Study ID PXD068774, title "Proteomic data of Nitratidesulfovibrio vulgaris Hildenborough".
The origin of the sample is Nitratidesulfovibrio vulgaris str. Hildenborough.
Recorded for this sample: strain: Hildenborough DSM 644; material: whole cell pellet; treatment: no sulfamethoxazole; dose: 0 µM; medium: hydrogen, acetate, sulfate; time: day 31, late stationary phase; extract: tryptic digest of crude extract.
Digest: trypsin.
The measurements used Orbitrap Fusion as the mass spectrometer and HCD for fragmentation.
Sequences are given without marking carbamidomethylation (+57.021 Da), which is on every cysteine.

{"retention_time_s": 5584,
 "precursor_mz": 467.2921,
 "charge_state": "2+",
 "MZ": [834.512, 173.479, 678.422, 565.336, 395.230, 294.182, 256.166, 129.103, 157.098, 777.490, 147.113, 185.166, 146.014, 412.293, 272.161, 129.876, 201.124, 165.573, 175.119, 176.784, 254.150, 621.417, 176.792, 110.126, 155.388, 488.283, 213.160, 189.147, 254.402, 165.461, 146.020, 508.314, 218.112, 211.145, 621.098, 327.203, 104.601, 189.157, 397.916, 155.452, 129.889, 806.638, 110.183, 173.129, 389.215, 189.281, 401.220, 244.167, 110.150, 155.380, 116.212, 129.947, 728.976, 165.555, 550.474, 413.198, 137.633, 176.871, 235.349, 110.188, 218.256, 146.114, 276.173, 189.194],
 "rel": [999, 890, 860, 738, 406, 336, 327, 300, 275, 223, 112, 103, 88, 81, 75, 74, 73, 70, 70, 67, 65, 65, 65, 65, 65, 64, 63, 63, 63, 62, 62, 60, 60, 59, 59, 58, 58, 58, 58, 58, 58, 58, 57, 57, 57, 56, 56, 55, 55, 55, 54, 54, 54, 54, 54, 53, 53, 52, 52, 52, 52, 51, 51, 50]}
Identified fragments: y1 +K = 147.113 | y2 +F = 294.182 | y3 +T = 395.230 | y4 +L = 508.314 | y5 +G = 565.336 | y6 +L = 678.422 | y7 +V = 777.490 | y8 +G = 834.512 | b2 +VG = 157.098 | b3 +V = 256.166 | y2-H2O = 276.173 | a2 = 129.103 | int VL-CO = 185.166 | int VL = 213.160 | int GLT-H2O = 254.150 | int GLT = 272.161 | int GVLG = 327.203
Top hit: VGVLGLTFK
Posterior probability: 0.99
Could also be: n/a
Mass error: +0.2 ppm
Explained intensity: 58%
Bond coverage: 8 of 8
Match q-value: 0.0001
Source protein: UDP-glucose/GDP-mannose dehydrogenase family protein (DVU_3176, Q725J7)
Protein positions: 324-332
Organism: Nitratidesulfovibrio vulgaris
Neutral mass: 932.570 Da